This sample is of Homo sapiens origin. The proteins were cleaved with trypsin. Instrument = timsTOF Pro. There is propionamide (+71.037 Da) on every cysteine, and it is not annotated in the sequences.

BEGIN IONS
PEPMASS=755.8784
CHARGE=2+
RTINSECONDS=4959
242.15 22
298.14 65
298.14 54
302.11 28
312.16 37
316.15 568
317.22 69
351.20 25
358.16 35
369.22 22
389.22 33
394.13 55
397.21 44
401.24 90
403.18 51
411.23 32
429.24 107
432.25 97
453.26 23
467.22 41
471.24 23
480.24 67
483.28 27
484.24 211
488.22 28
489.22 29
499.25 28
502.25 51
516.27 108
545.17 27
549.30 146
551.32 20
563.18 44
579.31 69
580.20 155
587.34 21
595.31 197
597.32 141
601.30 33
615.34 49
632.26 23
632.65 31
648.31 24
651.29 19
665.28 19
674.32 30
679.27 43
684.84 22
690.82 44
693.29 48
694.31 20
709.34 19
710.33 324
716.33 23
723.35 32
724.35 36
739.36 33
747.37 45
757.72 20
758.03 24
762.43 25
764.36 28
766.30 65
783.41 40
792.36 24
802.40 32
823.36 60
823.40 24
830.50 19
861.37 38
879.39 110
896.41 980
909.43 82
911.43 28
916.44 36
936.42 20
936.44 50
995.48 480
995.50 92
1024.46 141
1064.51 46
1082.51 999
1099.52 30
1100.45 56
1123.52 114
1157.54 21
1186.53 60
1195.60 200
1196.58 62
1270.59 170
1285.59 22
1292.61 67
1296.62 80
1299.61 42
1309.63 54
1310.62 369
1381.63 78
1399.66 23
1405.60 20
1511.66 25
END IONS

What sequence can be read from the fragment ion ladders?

The uncharged mass of the precursor at m/z 755.8784 (2+) is 1509.742 Da.

Beginning at water plus a proton (19.018), read the y ions from the C-terminus:
y 317.22: +298.20 = an open gap
y 432.25: +115.03 = D
y 595.31: +163.06 = Y
y 710.33: +115.02 = D
y 896.41: +186.08 = W
y 995.48: +99.07 = V
y 1082.51: +87.03 = S
y 1195.60: +113.09 = L/I
y 1310.62: +115.02 = D
Subtract the last y ion from the whole peptide (MH+): 200.13 = possibly L/I + S, or T + V

We read the b series from the N-terminus, starting from a proton (1.007):
b 316.15: +315.14 = an open gap
b 429.24: +113.09 = L/I
b 516.27: +87.03 = S
b 615.34: +99.07 = V
b 916.44: +301.10 = possibly D + W

From these steps alone: <gap 200.13>DLSVWDYD<gap 298.20>. Leu and Ile weigh the same, so both are written L.

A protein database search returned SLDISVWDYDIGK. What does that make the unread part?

200.13: SL, 200.116 by calculation
298.20: IGK, 298.200 by calculation
Calculated mass 1509.735 Da; observed 1509.742 Da.

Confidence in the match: 0.99
Labelled peaks: b3-18 at 298.14, internal WD at 302.11, b3 at 316.15, y3 at 317.22, b4-18 at 411.23, b4 at 429.24, y4 at 432.25, internal SVWD at 488.22, b5 at 516.27, internal WDYD at 580.20, a6 at 587.34, y5 at 595.31, b6-18 at 597.32, b6 at 615.34, y6 at 710.33, parent-17^2 at 747.37, b7-18 at 783.41, y7-17 at 879.39, y7 at 896.41, b8 at 916.44, y8 at 995.48, y9-18 at 1064.51, y9 at 1082.51, y10 at 1195.60, y11-18 at 1292.61, y11 at 1310.62